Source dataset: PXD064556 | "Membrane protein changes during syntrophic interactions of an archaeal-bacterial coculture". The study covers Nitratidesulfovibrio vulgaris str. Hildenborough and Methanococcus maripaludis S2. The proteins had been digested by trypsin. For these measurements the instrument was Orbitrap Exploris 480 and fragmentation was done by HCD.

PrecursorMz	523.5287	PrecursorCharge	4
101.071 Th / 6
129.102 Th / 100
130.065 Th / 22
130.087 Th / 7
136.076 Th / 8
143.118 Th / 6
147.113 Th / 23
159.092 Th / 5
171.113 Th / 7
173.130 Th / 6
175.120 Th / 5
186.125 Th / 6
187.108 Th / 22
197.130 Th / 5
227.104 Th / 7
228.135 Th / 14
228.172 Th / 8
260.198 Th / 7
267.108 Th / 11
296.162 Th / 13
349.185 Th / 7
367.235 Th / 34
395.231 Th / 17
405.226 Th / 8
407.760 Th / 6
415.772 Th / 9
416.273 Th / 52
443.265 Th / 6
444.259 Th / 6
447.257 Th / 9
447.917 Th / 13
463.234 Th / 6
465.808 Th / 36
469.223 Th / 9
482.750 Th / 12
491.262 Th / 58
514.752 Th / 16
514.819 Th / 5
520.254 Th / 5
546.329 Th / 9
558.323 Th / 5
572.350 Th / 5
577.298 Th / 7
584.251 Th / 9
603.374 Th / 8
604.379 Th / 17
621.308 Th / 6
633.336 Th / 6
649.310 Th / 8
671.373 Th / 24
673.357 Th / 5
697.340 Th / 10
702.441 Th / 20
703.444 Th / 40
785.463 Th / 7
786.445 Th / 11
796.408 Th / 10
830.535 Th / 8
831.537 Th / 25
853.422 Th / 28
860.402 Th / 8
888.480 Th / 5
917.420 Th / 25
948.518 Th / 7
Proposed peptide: EHPVWTPEVKQDVVTQAK
Confidence: very likely
Alternative assignments: n/a
Modifications: none
Molecular formula: C94H147N25O29
Explained intensity: 25%
Cleavages seen: 9 of 17
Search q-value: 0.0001
Organism: Methanococcus maripaludis
Order taken from the database: E1-H2, P3-V4, P7-E8, V9-K10, Q11-V13, T15-A17
Matched peaks:
- imm Q, 101.071
- y1-H2O, 129.102
- y1-NH3, 130.087
- y1, 147.113
- imm W, 159.092
- b2, 267.108
- y4, 447.257
- y12+++, 447.917
- b4, 463.234
- y5, 546.329
- y10++, 558.323
- b5, 649.310
- y12++, 671.373
- y8, 888.480